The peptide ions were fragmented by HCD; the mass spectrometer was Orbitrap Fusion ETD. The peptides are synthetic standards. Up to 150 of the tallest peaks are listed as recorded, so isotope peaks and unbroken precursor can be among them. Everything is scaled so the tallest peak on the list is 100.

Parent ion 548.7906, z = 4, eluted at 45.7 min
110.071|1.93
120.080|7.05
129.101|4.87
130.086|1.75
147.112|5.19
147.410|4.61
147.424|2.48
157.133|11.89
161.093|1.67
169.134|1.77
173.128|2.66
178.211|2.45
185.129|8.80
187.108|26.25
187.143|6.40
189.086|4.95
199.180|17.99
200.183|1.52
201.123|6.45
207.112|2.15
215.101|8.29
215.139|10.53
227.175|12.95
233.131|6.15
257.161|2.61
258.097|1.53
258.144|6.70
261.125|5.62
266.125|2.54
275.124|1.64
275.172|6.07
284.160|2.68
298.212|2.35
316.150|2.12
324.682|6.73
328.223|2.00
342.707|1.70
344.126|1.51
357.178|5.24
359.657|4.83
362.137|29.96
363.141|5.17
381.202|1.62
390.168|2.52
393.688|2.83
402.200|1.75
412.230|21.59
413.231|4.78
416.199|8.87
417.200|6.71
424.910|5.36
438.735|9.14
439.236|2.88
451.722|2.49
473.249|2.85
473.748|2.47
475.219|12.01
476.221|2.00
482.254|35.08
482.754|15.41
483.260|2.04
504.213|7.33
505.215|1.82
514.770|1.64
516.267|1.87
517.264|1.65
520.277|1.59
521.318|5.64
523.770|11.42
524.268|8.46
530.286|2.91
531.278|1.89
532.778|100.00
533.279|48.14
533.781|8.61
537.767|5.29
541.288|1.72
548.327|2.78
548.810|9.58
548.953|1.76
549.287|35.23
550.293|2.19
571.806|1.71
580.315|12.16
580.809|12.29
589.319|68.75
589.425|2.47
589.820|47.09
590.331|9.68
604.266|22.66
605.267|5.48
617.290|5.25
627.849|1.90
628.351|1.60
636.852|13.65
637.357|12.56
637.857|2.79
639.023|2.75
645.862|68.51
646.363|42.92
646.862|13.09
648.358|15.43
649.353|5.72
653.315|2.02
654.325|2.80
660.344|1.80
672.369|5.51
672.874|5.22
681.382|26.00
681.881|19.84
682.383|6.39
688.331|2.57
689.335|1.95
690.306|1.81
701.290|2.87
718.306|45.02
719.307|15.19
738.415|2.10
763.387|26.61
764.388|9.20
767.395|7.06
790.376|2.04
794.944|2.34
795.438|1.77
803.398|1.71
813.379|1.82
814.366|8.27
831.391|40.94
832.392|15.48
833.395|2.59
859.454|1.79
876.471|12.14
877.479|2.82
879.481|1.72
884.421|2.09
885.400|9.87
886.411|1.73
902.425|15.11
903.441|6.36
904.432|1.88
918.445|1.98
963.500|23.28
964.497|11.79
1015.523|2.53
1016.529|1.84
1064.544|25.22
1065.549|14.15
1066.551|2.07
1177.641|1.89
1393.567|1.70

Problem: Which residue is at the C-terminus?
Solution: K = lysine.

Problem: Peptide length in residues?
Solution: 19 residues long.

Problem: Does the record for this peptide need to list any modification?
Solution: Yes, it bears oxidation on M3.

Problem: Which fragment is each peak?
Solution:
  110.071 Imm-H
  129.101 y_1-H2O
  130.086 y_1-NH3
  147.112 y_1
  157.133 internal LA-CO
  161.093 internal TS-CO
  173.128 internal SL-CO
  185.129 internal LA
  187.108 a_2
  187.143 internal LT-CO
  189.086 internal TS
  199.180 internal LL-CO
  200.183 internal LL-CO isotope
  201.123 internal SL
  215.101 b_2
  215.139 internal LT
  227.175 internal LL
  233.131 internal M(+15.99)L-CO
  257.161 y_2-H2O
  258.144 y_2-NH3
  261.125 internal M(+15.99)L
  266.125 internal HQ
  275.124 internal HH
  275.172 y_2
  298.212 internal LAL
  316.150 internal SLD
  324.682 y_5^2
  328.223 internal LLT
  344.126 b_3-H2O
  357.178 internal LEN
  362.137 b_3
  363.141 b_3 isotope
  390.168 internal M(+15.99)LE
  412.230 y_3
  413.231 y_3 isotope
  417.200 internal TSLD
  438.735 y_7^2
  439.236 y_7^2 isotope
  473.249 y_8-H2O^2
  473.748 y_8-H2O^2 isotope
  475.219 b_4
  476.221 b_4 isotope
  482.254 y_8^2
  482.754 y_8^2 isotope
  483.260 y_8^2 2nd isotope
  504.213 internal M(+15.99)LEN
  505.215 internal M(+15.99)LEN isotope
  523.770 y_9-H2O^2
  524.268 y_9-H2O^2 isotope
  531.278 y_4-H2O
  532.778 y_9^2
  533.279 y_9^2 isotope
  533.781 y_9^2 2nd isotope
  580.315 y_10-H2O^2
  580.809 y_10-NH3^2
  589.319 y_10^2
  589.820 y_10^2 isotope
  590.331 y_10^2 2nd isotope
  604.266 b_5
  605.267 b_5 isotope
  636.852 y_11-H2O^2
  637.357 y_11-H2O^2 isotope
  637.857 y_11-H2O^2 2nd isotope
  645.862 y_11^2
  646.363 y_11^2 isotope
  646.862 y_11^2 2nd isotope
  648.358 y_5
  649.353 y_5 isotope
  672.369 y_12-H2O^2
  672.874 y_12-H2O^2 isotope
  681.382 y_12^2
  681.881 y_12^2 isotope
  682.383 y_12^2 2nd isotope
  690.306 a_6
  701.290 b_6-NH3
  718.306 b_6
  719.307 b_6 isotope
  763.387 y_6
  764.388 y_6 isotope
  767.395 b_7-CH4SO
  794.944 y_14^2
  795.438 y_14^2 isotope
  803.398 a_7
  813.379 b_7-H2O
  814.366 b_7-NH3
  831.391 b_7
  832.392 b_7 isotope
  833.395 b_7 2nd isotope
  859.454 y_15^2
  876.471 y_7
  877.479 y_7 isotope
  884.421 b_8-H2O
  885.400 b_8-NH3
  886.411 b_8-NH3 isotope
  902.425 b_8
  903.441 b_8 isotope
  904.432 b_8 2nd isotope
  963.500 y_8
  964.497 y_8 isotope
  1015.523 b_9
  1016.529 b_9 isotope
  1064.544 y_9
  1065.549 y_9 isotope
  1066.551 y_9 2nd isotope
  1177.641 y_10

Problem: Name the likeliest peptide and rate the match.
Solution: DVM(+15.99)LENLALLTSLDVHHQK (very high, 99%)

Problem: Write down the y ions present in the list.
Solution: y1, y2, y3, y5, y6, y7, y8, y9, y10, y11, y12, y14 and y15.

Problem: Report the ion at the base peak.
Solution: m/z: 532.778 | Ion: y_9^2 | Description: the last 9 residues (TSLDVHHQK), charge 2+

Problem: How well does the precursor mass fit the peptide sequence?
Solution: Calculation gives m/z 548.7900, hence an error of +1.2 ppm.